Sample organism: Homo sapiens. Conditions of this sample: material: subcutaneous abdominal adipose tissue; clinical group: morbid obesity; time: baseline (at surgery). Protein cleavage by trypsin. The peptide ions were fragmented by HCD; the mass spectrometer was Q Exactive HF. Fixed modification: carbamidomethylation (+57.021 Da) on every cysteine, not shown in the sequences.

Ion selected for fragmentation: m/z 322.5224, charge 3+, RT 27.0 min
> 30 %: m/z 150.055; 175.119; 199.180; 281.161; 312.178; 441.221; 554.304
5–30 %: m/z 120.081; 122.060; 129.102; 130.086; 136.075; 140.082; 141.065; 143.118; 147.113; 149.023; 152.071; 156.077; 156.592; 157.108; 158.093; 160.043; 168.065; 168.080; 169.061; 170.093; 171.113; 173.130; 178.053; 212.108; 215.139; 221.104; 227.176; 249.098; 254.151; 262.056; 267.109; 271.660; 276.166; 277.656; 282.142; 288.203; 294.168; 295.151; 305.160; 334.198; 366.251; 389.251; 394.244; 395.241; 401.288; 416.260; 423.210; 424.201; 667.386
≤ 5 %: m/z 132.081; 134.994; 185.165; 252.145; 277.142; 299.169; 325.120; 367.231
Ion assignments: 143.118 int. GI-CO; 156.592 y(2)++; 157.108 y(1)-H2O; 158.093 a(2); 169.061 b(2)-NH3; 171.113 int. GI; 175.119 y(1); 199.180 int. IL-CO; 212.108 y(3)-H2O++; 227.176 int. IL; 249.098 int. EH-H2O; 267.109 int. EH; 277.656 y(4)++; 281.161 b(3)-H2O; 282.142 b(3)-NH3; 294.168 y(2)-H2O; 295.151 y(2)-NH3; 299.169 b(3); 312.178 y(2); 334.198 y(5)++; 394.244 b(4)-H2O; 423.210 y(3)-H2O; 441.221 y(3); 554.304 y(4); 667.386 y(5)
Rank 1: QGILLEHR [99%]
Modified residues: none; Calculated monoisotopic mass: 964.5454 Da; Precursor mass error: -0.0 ppm; Explained intensity: 61%; Backbone bonds with an ion: 5 of 7; From protein: Peroxiredoxin-like 2A (PRXL2A, Q9BRX8); Species: Homo sapiens; Neutral mass: 964.545 Da